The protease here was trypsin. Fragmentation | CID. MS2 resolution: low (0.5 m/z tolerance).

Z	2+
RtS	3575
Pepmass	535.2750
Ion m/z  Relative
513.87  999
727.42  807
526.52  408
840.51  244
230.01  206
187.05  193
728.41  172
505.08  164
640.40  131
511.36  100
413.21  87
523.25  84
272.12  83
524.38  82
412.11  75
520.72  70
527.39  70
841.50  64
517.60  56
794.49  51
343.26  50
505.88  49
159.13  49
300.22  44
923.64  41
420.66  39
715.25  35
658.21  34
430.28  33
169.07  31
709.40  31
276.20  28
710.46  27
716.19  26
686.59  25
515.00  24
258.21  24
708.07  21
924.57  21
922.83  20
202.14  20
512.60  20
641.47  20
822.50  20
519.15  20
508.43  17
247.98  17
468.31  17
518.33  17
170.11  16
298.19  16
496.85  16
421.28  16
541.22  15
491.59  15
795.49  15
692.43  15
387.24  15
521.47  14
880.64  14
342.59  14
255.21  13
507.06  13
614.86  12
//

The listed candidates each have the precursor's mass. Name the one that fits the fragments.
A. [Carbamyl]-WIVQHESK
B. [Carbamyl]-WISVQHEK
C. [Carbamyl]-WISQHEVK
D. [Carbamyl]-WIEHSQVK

Candidate B: [Carbamyl]-WISVQHEK.

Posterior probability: 90%
Fragment annotation: [(276.20, "y2"), (413.21, "y3"), (640.40, "y5"), (727.42, "y6"), (840.51, "y7"), (230.01, "b1"), (343.26, "b2"), (430.28, "b3"), (794.49, "b6"), (923.64, "b7"), (258.21, "y2-H2O"), (523.25, "y4-H2O"), (709.40, "y6-H2O"), (511.36, "b4-H2O"), (202.14, "a1"), (526.52, "p-H2O(2+)"), (159.13, "imm. W"), (641.47, "y5 iso1"), (728.41, "y6 iso1"), (795.49, "b6 iso1"), (841.50, "y7 iso1"), (924.57, "b7 iso1")]